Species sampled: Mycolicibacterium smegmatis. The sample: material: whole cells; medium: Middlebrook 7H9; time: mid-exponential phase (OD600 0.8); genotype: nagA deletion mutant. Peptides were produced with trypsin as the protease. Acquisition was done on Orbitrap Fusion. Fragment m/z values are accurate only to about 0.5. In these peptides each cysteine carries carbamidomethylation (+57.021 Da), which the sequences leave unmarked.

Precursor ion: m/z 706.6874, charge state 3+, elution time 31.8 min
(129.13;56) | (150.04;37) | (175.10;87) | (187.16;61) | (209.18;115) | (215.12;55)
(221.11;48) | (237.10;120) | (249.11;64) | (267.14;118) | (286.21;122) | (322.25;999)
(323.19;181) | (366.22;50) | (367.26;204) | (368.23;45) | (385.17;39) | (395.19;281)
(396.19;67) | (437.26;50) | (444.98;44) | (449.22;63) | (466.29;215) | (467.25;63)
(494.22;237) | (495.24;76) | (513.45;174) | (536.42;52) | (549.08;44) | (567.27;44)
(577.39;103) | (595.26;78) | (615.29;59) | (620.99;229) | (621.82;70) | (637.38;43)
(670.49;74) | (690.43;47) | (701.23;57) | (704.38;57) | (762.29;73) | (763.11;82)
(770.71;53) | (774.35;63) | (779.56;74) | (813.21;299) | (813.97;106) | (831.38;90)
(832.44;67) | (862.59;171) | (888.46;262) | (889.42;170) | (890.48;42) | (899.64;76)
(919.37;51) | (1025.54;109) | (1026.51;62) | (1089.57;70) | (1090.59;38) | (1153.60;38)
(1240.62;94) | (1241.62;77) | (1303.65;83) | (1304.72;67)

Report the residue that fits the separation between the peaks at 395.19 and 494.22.
The observed gap, 99.03, agrees with the residue mass of valine (V), 99.07.

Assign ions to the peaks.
{"175.10": "y1", "322.25": "y2", "437.26": "y3", "637.38": "y5", "774.35": "y6", "831.38": "y7", "888.46": "y8", "1025.54": "y9", "513.45": "y9++", "549.08": "y10++", "1153.60": "y11", "577.39": "y11++", "1240.62": "y12", "620.99": "y12++", "670.49": "y13++", "813.21": "y16++", "862.59": "y17++", "129.13": "b2", "395.19": "b4", "494.22": "b5", "595.26": "b6", "779.56": "b8", "690.43": "b7-H2O", "367.26": "a4", "466.29": "a5", "567.27": "a6", "396.19": "b4 M+1", "495.24": "b5 M+1", "889.42": "y8 M+1", "1026.51": "y9 M+1", "1241.62": "y12 M+1"}

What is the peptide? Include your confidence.
GAEHVTIAVSGAHGGHTVDFR - 99%

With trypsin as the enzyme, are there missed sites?
Zero.

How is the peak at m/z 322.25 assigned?
The ion y2 accounts for m/z 322.25: the last 2 residues (FR), charge 1+.

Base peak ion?
At m/z 322.25: y2, corresponding to the last 2 residues (FR), charge 1+.

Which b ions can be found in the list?
b2, b4, b5, b6 and b8.